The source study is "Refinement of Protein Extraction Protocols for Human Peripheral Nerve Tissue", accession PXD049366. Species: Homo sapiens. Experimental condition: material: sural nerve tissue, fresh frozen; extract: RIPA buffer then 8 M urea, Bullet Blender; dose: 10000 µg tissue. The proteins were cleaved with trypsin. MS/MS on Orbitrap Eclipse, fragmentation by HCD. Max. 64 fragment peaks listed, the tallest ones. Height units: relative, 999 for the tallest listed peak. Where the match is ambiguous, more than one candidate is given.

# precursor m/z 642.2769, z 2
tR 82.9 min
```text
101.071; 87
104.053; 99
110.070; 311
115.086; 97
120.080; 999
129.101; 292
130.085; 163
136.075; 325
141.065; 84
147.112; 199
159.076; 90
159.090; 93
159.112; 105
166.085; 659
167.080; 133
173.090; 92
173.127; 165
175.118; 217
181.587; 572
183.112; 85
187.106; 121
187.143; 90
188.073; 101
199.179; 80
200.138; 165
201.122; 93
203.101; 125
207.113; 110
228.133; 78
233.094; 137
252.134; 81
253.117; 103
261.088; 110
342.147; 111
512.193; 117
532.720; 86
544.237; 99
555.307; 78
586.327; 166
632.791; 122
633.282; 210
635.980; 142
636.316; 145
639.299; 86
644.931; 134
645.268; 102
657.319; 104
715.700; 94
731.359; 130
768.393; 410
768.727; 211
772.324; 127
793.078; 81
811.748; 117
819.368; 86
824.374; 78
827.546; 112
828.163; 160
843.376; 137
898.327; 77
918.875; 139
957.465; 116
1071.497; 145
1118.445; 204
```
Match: TTPPM(+15.99)LDSDGSF - low; else TTP(+15.99)PMLDSDGSF - very low; else TTPP(+15.99)MLDSDGSF - very low
Precursor neutral mass: 1282.539 Da
Fragment ions (top candidate): y(1) +F = 166.085, y(2) +S = 253.117, y(5) +SDG = 512.193, b(2) +TT = 203.101, b(5) +PPM(+15.99) = 544.237, b(6) +L = 657.319, b(11) = 1118.445, b(6)-H2O = 639.299, int PPM(+15.99) = 342.147, imm(M) = 104.053, imm(F) = 120.080